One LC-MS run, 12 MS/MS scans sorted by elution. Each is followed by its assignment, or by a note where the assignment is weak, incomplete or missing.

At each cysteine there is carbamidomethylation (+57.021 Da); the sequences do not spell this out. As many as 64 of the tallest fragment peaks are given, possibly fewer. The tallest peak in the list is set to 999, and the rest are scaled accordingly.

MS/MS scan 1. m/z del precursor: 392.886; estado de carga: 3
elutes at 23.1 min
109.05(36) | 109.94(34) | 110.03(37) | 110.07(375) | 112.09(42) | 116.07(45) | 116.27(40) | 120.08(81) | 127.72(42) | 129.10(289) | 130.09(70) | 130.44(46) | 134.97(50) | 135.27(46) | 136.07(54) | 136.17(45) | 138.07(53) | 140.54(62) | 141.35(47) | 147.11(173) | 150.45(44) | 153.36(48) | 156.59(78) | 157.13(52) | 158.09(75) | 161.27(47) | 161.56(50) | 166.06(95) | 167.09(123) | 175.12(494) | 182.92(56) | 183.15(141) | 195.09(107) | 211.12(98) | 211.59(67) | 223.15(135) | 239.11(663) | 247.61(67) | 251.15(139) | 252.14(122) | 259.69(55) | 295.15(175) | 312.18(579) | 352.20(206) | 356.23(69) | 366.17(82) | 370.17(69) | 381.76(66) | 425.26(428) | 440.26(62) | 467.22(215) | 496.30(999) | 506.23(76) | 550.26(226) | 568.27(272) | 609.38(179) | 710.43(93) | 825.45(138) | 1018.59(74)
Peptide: THIDTLAIHR (0.99)
Labelled peaks: y4 496.30, b2 239.11, y2 312.18, y1 175.12, y3 425.26, immonium H 110.07, b5 568.27, b5-H2O 550.26, b4 467.22, b3 352.20, y5 609.38, y2-NH3 295.15, internal HI 251.15, y7 825.45, internal HI-CO 223.15, a2 211.12, y6 710.43, internal HID 366.17, y2^2 156.59, y1-NH3 158.09, immonium R-NH3 112.09

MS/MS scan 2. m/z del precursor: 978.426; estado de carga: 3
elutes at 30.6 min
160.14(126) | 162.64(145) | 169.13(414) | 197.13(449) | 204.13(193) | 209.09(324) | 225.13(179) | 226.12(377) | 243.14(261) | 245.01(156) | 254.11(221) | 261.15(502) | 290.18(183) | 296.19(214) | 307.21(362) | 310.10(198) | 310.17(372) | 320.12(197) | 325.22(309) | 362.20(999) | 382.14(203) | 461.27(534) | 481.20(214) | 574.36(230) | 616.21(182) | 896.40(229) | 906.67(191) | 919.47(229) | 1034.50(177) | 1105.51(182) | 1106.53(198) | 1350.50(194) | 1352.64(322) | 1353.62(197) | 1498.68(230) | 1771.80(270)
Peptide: KPVSFM(+15.99)MSEDHEYTEADDETIVTGGK with an M+1 precursor (0.45); KPVSFMM(+15.99)SEDHEYTEADDETIVTGGK with an M+1 precursor (0.40); anything else (0.15)
Labelled peaks, assuming the first: y4 362.20, y5 461.27, y3 261.15, b3-H2O 307.21, b3 325.22, y3-H2O 243.14, y6 574.36, y14 1498.68, y9 919.47, internal EDH 382.14, y2 204.13, y10 1034.50

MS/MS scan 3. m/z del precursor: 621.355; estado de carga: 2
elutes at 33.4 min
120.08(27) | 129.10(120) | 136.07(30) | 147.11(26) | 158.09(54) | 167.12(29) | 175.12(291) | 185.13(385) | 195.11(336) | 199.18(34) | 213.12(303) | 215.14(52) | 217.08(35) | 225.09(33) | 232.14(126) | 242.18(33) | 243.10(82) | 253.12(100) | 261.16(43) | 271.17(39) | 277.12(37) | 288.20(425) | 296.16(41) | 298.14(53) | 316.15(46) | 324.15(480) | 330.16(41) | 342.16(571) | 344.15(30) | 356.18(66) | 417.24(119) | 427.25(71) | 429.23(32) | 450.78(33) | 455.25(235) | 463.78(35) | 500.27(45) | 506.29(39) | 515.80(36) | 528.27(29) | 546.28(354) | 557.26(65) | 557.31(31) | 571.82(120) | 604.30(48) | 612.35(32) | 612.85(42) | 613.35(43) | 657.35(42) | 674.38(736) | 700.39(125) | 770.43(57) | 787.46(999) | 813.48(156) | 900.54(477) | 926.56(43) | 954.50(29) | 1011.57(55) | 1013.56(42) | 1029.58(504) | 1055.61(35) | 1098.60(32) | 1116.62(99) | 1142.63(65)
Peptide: (+26.02)-VSEIIKEEIR (0.75); anything else (0.25)
Labelled peaks: y6 787.46, y5 674.38, b3 342.16, y8 1029.58, b3-H2O 324.15, y7 900.54, y2 288.20, a2 185.13, y4 546.28, b2-H2O 195.11, b2 213.12, y1 175.12, b4 455.25, y3 417.24, y9 1116.62, a4 427.25, y6-NH3 770.43, y8-H2O 1011.57, y1-NH3 158.09, internal IKEE 500.27, precursor-H2O^2 13C2 613.35, y5-NH3 657.35, precursor-H2O^2 13C 612.85, internal SEI 330.16, y2-NH3 271.17, y8-H2O^2 506.29, internal SE 217.08, internal IK 242.18, y7^2 450.78, y9-H2O 1098.60, precursor-H2O^2 612.35, y4-H2O 528.27, b8 954.50

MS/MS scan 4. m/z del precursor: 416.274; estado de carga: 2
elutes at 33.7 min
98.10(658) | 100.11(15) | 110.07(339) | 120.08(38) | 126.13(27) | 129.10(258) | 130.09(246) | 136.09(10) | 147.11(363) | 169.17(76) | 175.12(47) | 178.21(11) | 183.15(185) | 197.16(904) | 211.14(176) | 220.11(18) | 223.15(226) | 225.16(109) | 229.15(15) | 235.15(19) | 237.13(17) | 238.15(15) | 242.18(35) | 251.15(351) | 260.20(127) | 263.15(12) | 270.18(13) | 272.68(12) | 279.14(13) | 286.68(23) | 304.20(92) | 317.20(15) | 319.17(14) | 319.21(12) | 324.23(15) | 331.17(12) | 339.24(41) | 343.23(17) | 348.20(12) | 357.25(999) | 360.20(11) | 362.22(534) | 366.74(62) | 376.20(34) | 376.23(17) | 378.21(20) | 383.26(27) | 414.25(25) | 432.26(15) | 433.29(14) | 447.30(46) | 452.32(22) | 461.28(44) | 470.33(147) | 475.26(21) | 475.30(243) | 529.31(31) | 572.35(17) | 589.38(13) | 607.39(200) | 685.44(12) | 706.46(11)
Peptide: (+26.02)-VVHLPLK (0.85); anything else (0.15)
Labelled peaks: y3 357.25, a2 197.16, a1 98.10, b3 362.22, y1 147.11, internal HL 251.15, immonium H 110.07, y1-H2O 129.10, y1-NH3 130.09, b4 475.30, internal HL-CO 223.15, y5 607.39, internal LP-CO 183.15, internal LP 211.14, y4 470.33, y2 260.20, b2 225.16, y5^2 304.20, a4 447.30, internal HLPL 461.28, y3-H2O 339.24, y2-H2O 242.18, b5^2 286.68, y4-H2O 452.32, internal VH 237.13, b5 572.35, internal LPL 324.23, b4^2 238.15, internal HLP 348.20, b6 685.44, y6 706.46

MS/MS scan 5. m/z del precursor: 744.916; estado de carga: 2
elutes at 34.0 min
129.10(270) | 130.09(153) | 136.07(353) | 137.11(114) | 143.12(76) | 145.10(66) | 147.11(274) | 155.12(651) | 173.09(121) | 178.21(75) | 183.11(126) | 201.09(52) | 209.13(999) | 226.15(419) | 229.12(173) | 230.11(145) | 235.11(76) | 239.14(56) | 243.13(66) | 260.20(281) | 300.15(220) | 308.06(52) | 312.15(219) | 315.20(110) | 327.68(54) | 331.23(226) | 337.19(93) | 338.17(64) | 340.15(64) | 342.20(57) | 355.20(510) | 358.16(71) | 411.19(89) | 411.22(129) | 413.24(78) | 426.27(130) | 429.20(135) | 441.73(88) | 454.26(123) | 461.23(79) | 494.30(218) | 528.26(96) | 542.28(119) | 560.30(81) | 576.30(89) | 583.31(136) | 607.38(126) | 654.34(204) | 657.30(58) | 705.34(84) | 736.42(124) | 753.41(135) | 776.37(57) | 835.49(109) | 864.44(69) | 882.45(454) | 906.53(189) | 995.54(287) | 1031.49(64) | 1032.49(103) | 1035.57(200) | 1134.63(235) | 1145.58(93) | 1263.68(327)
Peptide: (+26.02)-AKEVEAVELYALK (0.90)
Labelled peaks: b2-NH3 209.13, b3 355.20, b8 882.45, b2 226.15, immonium Y 136.07, y11 1263.68, b9 995.54, y2 260.20, y1 147.11, y1-H2O 129.10, y10 1134.63, y3 331.23, internal VEA 300.15, y4 494.30, b6 654.34, y9 1035.57, y8 906.53, internal EV 229.12, y1-NH3 130.09, b5 583.31, internal EVEA 429.20, b7 753.41, a4 426.27, y5 607.38, y6 736.42, b4 454.26, internal EA-CO 173.09, y7 835.49, b3-H2O 337.19, b8^2 441.73, internal AVEL 413.24, internal YA 235.11, internal EVE 358.16, b8-H2O 864.44, internal EL 243.13, internal EVE-H2O 340.15, b3-NH3 338.17, internal VEL 342.20, b6^2 327.68, internal EA 201.09

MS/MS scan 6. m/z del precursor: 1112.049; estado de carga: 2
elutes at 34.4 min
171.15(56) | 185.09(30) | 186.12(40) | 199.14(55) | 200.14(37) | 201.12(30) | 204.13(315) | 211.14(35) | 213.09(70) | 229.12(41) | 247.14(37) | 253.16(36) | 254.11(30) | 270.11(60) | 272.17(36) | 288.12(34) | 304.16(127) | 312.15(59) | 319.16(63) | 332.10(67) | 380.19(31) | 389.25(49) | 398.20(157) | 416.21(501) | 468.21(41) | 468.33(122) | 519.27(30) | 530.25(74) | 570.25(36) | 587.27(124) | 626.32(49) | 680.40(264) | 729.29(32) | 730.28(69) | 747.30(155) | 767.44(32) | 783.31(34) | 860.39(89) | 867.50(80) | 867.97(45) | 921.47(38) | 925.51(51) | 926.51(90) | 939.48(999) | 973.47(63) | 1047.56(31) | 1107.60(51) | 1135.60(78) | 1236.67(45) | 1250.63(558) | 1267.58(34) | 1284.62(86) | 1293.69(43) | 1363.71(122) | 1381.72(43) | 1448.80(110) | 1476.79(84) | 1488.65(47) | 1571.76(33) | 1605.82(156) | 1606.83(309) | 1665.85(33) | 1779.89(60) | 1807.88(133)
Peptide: VVIRPDSGDPVDIICGNPN(+0.98)GK (0.99)
Labelled peaks: b9 939.48, b12 1250.63, y4 416.21, y2 204.13, b6 680.40, y4-H2O 398.20, y7 747.30, b17 1807.88, y6 587.27, b13 1363.71, b4 468.33, a14 1448.80, y8 860.39, y12 1284.62, b14 1476.79, b11 1135.60, y5 530.25, internal PD 213.09, y7-NH3 730.28, internal CGN 332.10, y9 973.47, y3 319.16, a17 1779.89, internal GDP 270.11, internal DPV 312.15, a2 171.15, b2 199.14, a11 1107.60, internal DI 229.12, y2-H2O 186.12, b9-H2O 921.47, y6-NH3 570.25, b7 767.44, internal PD-CO 185.09, internal DI-CO 201.12

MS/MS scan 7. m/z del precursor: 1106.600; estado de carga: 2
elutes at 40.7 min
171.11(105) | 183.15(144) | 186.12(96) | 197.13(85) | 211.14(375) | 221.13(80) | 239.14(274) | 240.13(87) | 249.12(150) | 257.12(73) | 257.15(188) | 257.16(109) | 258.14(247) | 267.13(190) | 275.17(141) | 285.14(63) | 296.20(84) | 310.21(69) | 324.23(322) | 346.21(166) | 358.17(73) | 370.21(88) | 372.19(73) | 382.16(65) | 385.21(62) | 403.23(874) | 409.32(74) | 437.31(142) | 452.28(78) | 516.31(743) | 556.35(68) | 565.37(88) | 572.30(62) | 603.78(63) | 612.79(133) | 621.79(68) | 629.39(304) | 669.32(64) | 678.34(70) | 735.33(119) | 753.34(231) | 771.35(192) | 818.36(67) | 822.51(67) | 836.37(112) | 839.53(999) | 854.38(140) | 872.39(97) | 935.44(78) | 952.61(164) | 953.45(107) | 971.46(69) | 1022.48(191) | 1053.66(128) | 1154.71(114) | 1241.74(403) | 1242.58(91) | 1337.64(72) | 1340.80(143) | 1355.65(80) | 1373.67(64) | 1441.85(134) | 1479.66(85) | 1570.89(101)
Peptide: (+42.01)-EIDGGKETVSTTLPLIIGAQK (0.55); anything else (0.45)
Labelled peaks: y8 839.53, y4 403.23, y5 516.31, y12 1241.74, internal LP 211.14, internal LPL 324.23, y6 629.39, y2-NH3 258.14, b7-H2O 753.34, b7 771.35, b2-H2O 267.13, a2 257.15, y3 346.21, y9 952.61, internal LP-CO 183.15, y13 1340.80, internal LPLI 437.31, y2 275.17, b8-H2O 854.38, y14 1441.85, y10 1053.66, y11 1154.71, y2-H2O 257.16, b9-H2O 953.45, internal IG 171.11, y15 1570.89, b8 872.39, internal GK 186.12, b12-H2O 1242.58, internal PLIIGA 565.37, internal IGAQ 370.21, b13-H2O 1355.65, internal GAQ 257.12, internal DGGK 358.17, internal GGKE 372.19, b13-H2O^2 678.34, b9 971.46, b12-H2O^2 621.79, y8-NH3 822.51, b3-H2O 382.16, b13 1373.67, b2 285.14

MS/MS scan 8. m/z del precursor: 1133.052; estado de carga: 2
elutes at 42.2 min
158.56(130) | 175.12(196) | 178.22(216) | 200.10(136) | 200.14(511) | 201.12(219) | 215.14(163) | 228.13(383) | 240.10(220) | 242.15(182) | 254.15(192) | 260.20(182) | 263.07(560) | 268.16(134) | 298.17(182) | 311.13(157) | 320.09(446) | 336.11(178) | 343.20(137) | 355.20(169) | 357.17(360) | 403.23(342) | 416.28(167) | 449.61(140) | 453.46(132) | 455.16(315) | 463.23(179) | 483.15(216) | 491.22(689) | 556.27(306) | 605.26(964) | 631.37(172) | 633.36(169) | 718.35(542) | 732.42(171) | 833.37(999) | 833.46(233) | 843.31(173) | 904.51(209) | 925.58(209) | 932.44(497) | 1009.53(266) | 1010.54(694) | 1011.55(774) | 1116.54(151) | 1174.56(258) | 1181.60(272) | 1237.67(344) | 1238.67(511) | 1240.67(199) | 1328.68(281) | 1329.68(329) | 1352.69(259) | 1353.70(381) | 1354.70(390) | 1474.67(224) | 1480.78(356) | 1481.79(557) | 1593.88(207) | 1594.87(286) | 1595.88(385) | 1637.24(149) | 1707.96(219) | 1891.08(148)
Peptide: M(+15.99)N(+0.98)GYLQNVFNYATTNTGVLK (0.90)
Labelled peaks: b2 263.07, b3 320.09, y12 13C 1329.68, a4 455.16, y12 1328.68, y11 1181.60, y8 833.46, b4 483.15, y9 904.51, y2 260.20, y6 631.37, y7 732.42, y4 416.28

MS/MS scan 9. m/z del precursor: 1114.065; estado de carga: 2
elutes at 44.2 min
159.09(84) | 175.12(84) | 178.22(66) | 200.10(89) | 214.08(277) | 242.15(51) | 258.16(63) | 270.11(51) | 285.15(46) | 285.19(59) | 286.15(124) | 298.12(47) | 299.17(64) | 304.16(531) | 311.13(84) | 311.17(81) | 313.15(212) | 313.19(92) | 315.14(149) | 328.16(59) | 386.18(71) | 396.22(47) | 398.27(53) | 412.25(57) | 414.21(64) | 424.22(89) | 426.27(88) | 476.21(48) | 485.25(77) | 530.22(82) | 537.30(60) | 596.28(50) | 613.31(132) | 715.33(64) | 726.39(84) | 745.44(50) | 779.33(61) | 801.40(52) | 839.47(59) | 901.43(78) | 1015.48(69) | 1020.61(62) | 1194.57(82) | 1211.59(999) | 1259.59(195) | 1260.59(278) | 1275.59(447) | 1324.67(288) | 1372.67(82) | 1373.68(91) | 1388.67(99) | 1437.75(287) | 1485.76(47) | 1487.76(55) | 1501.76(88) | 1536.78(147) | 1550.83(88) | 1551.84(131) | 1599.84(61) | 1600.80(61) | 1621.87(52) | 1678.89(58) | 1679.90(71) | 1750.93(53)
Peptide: VWQAGAILLPVNSVGVM(+15.99)GDER (0.90)
Labelled peaks: y12-CH4SO 1211.59, y2 304.16, y12 1275.59, y13-CH4SO 1324.67, y14-CH4SO 1437.75, b6 613.31, b2 286.15, y13 1388.67, internal AGAI 313.19, internal AGA 200.10, y14 1501.76, b7 726.39, immonium W 159.09, y1 175.12, internal PVN 311.17, y9-CH4SO 901.43, b4 485.25, internal WQA 386.18, y10-CH4SO 1015.48, y7-CH4SO 715.33, b3 414.21, a2 258.16, y7 779.33, internal QAGA 328.16, b8 839.47, internal GAI 242.15, b6-NH3 596.28, y4 476.21

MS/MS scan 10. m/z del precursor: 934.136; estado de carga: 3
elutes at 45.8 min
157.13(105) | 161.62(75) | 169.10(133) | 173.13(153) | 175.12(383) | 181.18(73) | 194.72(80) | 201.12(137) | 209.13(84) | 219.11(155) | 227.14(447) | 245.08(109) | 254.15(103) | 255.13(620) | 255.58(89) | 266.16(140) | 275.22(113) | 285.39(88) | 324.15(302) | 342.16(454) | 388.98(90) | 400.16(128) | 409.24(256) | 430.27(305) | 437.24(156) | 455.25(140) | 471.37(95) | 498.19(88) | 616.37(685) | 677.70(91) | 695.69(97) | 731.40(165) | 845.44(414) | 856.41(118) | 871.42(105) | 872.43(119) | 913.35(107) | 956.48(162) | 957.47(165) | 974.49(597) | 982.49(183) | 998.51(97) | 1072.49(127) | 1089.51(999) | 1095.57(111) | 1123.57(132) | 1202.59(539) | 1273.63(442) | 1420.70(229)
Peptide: (+26.02)-IDSIFDHKIDGIFALDENDSVAALR (0.90)
Labelled peaks: y10 1089.51, y6 616.37, b2 255.13, y9 974.49, y11 1202.59, b3 342.16, a2 227.14, y12 1273.63, y8 845.44, y1 175.12, y4 430.27, b3-H2O 324.15, y13 1420.70, b8 982.49, y7 731.40, y9-H2O 13C 957.47, y9-H2O 956.48, b4-H2O 437.24, internal FA 219.11, internal SI-CO 173.13, b4 455.25, internal HK 266.16, internal SI 201.12, internal FDH 400.16, y10-NH3 1072.49, b9 1095.57, internal DE 245.08

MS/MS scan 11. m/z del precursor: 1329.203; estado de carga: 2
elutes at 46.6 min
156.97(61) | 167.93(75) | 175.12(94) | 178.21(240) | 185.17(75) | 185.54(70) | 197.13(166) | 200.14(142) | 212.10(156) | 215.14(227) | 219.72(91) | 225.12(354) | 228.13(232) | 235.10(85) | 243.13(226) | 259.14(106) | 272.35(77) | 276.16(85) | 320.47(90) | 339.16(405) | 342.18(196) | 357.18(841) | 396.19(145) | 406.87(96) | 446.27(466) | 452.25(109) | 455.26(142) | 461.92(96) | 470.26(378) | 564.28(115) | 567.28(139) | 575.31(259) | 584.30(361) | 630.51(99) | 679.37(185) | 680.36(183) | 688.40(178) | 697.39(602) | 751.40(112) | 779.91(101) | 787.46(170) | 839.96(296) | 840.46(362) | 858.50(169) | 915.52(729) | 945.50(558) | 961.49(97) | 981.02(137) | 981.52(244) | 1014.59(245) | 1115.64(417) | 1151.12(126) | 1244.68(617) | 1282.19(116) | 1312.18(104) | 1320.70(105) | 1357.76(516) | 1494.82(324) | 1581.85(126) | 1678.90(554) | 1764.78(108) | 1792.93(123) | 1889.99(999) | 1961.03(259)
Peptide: (+42.01)-SININLAPNPSHLETVGAVIEGITR (0.90)
Labelled peaks: y18 1889.99, b3 357.18, y9 915.52, y12 1244.68, b6 697.39, y18^2 945.50, y16 1678.90, y13 1357.76, y4 446.27, y11 1115.64, b3-H2O 339.16, b4 470.26, y16^2 13C 840.46, b5 584.30, b2-H2O 225.12, y14 1494.82, y16^2 839.96, y19 1961.03, y5 575.31, y10 1014.59, y19^2 13C 981.52, internal IN 228.13, a2 215.14, b2 243.13, internal NIN 342.18, b6-H2O 679.37, b6-NH3 680.36, y6 688.40, y7 787.46, y8 858.50, internal PN 212.10, internal PNPS 396.19, internal IN-CO 200.14, internal ININ 455.26, b5-NH3 567.28, y19^2 981.02, y22^2 1151.12, y15 1581.85, y17 1792.93, internal PSHLE 564.28, b7-NH3 751.40, b4-H2O 452.25, y2-NH3 259.14, precursor-NH3^2 1320.70, y1 175.12, y2 276.16

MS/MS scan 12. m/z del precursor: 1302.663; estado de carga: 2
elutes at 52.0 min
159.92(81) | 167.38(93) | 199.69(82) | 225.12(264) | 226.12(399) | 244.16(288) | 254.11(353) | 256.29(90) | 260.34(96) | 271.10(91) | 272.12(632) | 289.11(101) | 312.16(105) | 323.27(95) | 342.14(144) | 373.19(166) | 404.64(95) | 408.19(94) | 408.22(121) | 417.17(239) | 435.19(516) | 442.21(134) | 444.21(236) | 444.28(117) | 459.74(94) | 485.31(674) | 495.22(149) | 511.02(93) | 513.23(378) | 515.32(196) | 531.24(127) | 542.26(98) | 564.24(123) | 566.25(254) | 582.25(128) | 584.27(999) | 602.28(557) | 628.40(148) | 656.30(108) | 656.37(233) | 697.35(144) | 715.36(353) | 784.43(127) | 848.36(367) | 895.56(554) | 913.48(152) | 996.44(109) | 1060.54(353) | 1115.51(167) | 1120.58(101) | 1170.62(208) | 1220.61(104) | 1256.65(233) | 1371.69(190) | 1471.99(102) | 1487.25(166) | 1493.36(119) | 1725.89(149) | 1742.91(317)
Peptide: (+42.01)-LSSGGSALFPQFSICDPAVIASLPK (0.40); anything else (0.60)
Labelled peaks: b7-H2O 584.27, b7 602.28, y9 895.56, b6-H2O 513.23, b8 715.36, y16 1742.91, y2 244.16, b2-H2O 225.12, b5 444.21, y11 1170.62, y5 515.32, internal FPQ 373.19, y16-NH3 1725.89, y6 628.40, b8-H2O 697.35, b6 531.24, y4 444.28, b3-H2O 312.16, internal SSGG 289.11

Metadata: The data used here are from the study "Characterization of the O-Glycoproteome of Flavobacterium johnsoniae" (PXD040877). Biological source: Flavobacterium johnsoniae UW101. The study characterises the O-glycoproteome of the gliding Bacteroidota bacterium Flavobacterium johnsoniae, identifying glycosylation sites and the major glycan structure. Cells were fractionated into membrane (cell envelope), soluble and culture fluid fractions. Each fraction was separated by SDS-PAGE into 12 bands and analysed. The sample: strain: UW101; material: soluble fraction; extract: SDS-PAGE gel bands, trypsin digest. Protein digestion was performed with trypsin. Spectrometer: Orbitrap Fusion Lumos.